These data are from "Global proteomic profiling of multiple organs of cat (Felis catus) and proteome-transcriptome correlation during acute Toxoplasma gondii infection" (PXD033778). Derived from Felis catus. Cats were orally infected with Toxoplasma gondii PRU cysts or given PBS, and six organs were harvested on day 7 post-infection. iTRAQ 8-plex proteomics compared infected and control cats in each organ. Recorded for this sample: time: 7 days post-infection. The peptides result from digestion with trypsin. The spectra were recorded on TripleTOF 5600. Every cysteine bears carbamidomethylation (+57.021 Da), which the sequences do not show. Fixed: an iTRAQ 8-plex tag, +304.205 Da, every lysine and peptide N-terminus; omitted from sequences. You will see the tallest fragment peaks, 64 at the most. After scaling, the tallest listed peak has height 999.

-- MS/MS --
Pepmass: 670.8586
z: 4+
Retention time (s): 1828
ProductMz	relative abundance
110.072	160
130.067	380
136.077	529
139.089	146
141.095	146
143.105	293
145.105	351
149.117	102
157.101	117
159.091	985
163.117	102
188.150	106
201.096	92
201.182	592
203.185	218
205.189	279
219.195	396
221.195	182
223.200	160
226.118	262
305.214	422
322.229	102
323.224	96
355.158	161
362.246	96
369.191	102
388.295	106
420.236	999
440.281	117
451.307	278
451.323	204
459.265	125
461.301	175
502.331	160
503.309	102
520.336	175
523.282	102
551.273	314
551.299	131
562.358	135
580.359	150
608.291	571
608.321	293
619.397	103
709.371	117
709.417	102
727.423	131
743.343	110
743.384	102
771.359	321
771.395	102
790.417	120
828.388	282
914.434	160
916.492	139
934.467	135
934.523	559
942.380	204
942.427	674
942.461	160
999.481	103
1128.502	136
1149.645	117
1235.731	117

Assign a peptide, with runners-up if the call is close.
DMGYGNWVSKPQEEK, probability 99%

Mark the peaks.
{"y1": 451.323, "y2": 580.359, "y3": 709.417, "y5": 934.523, "y7++": 727.423, "b1": 420.236, "b2": 551.273, "b3": 608.291, "b4": 771.359, "b5": 828.388, "b6": 942.427, "b7": 1128.502, "y2-H2O": 562.358, "y5-H2O": 916.492, "a2": 523.282, "a6": 914.434, "int PQ": 226.118, "int PQE": 355.158, "int SK-H2O": 502.331, "int SK": 520.336, "Y immonium": 136.077, "W immonium": 159.091, "tag ion": 305.214}

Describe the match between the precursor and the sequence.
The error is -1.6 ppm, given a calculated m/z of 670.8596.

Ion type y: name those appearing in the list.
y1, y2, y3, y5 and y7.

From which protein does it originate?
Adenosine deaminase RNA specific (ADAR, A0ABI7Z2L4), residues 1127 to 1141.